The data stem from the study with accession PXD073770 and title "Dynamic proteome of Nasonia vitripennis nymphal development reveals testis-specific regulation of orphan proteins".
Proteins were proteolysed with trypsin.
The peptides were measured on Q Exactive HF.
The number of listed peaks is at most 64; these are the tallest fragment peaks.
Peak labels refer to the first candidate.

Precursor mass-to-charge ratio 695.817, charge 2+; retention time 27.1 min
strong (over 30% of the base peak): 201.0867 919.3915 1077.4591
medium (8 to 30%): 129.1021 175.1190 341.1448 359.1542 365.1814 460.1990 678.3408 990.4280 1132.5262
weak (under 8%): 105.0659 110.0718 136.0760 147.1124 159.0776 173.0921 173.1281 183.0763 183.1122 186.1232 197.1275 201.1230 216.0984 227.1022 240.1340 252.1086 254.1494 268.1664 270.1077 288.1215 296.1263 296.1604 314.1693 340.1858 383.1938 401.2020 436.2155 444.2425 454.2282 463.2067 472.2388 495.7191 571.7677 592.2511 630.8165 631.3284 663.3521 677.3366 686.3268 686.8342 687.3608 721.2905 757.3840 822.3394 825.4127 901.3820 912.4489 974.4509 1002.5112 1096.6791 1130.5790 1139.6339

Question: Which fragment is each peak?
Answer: 175.1190 [y1+], 463.2067 [y3+], 592.2511 [y4+], 721.2905 [y5+], 822.3394 [y6+], 919.3915 [y7+], 460.1990 [y7++], 990.4280 [y8+], 495.7191 [y8++], 1077.4591 [y9+], 201.0867 [b2+], 314.1693 [b3+], 401.2020 [b4+], 472.2388 [b5+], 901.3820 [y7-H2O+], 183.0763 [b2-H2O+], 296.1604 [b3-H2O+], 383.1938 [b4-H2O+], 454.2282 [b5-H2O+], 173.0921 [a2+], 444.2425 [a5+], 159.0776 [int. SA], 173.1281 [int. IS-CO], 183.1122 [int. IS-H2O], 201.1230 [int. IS]

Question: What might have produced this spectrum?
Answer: EAISAPTEEC[Carbamidomethyl]QR
Match probability: 99%
Also possible: -

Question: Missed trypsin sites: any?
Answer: There are none.

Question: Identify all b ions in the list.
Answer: b2, b3, b4 and b5.

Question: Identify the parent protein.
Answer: CYRIA/CYRIB Rac1 binding domain-containing protein (A0A7M7IQ51), residues 69 to 80.